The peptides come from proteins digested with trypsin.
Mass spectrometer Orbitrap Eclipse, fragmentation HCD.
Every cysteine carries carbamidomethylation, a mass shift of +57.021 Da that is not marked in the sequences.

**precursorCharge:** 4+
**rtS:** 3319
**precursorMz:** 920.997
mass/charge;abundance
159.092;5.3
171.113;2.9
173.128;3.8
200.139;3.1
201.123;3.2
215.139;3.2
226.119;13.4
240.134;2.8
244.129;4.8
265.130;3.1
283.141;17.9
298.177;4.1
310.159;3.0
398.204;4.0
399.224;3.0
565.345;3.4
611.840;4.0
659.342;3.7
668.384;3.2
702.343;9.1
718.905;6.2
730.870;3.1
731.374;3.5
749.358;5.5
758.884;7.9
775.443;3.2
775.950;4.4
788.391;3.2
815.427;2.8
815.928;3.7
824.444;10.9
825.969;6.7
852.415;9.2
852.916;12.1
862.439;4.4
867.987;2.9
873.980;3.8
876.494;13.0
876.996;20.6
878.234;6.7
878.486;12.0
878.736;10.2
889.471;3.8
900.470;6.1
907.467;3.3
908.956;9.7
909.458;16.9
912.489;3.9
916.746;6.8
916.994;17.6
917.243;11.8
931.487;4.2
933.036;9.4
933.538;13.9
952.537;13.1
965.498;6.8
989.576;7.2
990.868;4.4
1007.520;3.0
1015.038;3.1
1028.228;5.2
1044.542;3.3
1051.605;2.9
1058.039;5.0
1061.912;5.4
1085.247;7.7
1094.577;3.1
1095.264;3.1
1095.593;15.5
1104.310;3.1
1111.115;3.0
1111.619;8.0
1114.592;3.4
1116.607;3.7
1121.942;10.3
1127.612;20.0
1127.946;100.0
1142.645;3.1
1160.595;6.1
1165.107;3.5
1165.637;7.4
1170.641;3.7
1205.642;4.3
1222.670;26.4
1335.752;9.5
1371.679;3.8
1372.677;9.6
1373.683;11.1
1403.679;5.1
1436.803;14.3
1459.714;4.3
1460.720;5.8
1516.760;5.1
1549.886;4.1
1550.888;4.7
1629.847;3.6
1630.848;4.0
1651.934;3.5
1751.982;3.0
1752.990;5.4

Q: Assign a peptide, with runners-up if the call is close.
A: GDKPTTIVREFTDNELITTLTIGNVKCVRVYK [99%]

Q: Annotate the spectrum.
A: 1222.670 = y10, 876.996 = y15(2+) iso1, 1127.612 = y29(3+), 283.141 = b3-H2O, 916.994 = precursor-NH3(4+) iso1, 909.458 = b16(2+) iso1, 1436.803 = y12, 933.538 = y16(2+) iso1, 952.537 = y7, 876.494 = y15(2+), 852.916 = b15(2+) iso1, 917.243 = precursor-NH3(4+) iso2, 824.444 = y6, 908.956 = b16(2+), 1335.752 = y11, 933.036 = y16(2+), 852.415 = b15(2+), 989.576 = y17(2+), 965.498 = b17(2+), 916.746 = precursor-NH3(4+), 825.969 = y14(2+), 718.905 = y12(2+), 1752.990 = y15 iso1, 1058.039 = b19-NH3(2+), 1550.888 = y13 iso1, 775.950 = y13(2+) iso1, 1205.642 = y10-NH3, 1549.886 = y13, 611.840 = y10(2+), 398.204 = b4, 731.374 = b13(2+) iso1, 1165.107 = b21-NH3(2+), 565.345 = y4, 775.443 = y13(2+), 668.384 = y11(2+), 1095.264 = y28(3+), 730.870 = b13(2+), 1111.115 = y19(2+), 1751.982 = y15, 1051.605 = y8, 867.987 = y15-NH3(2+)

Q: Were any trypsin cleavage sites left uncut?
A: The enzyme failed to cut after R9, K26 and R29, giving a count of 3.

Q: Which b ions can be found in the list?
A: b4, b13, b15, b16 and b17.

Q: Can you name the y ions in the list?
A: y4, y6, y7, y8, y10, y11, y12, y13, y14, y15, y16, y17, y19, y28 and y29.

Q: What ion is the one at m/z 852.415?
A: The annotation at m/z 852.415 is b15(2+), which stands for the first 15 residues (GDKPTTIVREFTDNE), charge 2+.